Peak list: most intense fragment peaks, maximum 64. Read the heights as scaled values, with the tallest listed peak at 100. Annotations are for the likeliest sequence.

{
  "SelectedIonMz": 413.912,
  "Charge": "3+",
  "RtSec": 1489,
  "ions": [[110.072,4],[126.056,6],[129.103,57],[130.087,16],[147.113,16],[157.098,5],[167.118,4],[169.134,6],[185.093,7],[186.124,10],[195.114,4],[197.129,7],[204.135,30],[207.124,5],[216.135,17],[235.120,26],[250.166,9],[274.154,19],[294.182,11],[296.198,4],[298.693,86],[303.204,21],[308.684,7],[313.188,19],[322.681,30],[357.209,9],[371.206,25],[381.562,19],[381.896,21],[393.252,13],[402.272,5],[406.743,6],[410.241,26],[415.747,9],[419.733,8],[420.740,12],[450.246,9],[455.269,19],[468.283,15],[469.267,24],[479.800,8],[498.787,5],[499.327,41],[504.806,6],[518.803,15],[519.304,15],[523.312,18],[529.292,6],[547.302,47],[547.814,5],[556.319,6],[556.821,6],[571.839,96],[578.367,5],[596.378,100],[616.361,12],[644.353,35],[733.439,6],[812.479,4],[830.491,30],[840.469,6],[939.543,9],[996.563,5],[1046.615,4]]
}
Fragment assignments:
mz,ion
596.378,y6
571.839,y11^2
298.693,y6^2
129.103,y1-H2O
547.302,int PSKPH
499.327,y5
644.353,b6
322.681,b6^2
204.135,y2
830.491,y8
410.241,b4
235.120,int PH
371.206,b7^2
469.267,b9^2
303.204,y3
381.896,y11^3+i
381.562,y11^3
313.188,int PSK
523.312,y10^2
216.135,int SK
147.113,y1
130.087,y1-NH3
519.304,b10^2+i
518.803,b10^2
393.252,int PPVV
616.361,a6
294.182,int PPV
186.124,y2-H2O
450.246,int SKPH
415.747,y8^2
250.166,y5^2
419.733,b8^2
479.800,y9^2
197.129,int PV
185.093,int PS
169.134,int PV-CO
733.439,y7
207.124,int PH-CO
402.272,y4
157.098,int VG
167.118,a2
195.114,b2
296.198,int PVV
110.072,imm. H
Proposed sequence: PPSKPHPPVVGK
Confidence: 99%
Mods: none | Elemental formula: C58H94N16O14 | Calculated monoisotopic mass: 1238.7135 Da | Protein's organism: Homo sapiens | Precursor neutral mass: 1238.714 Da

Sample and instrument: Species: Homo sapiens. Fragmentation technique: HCD.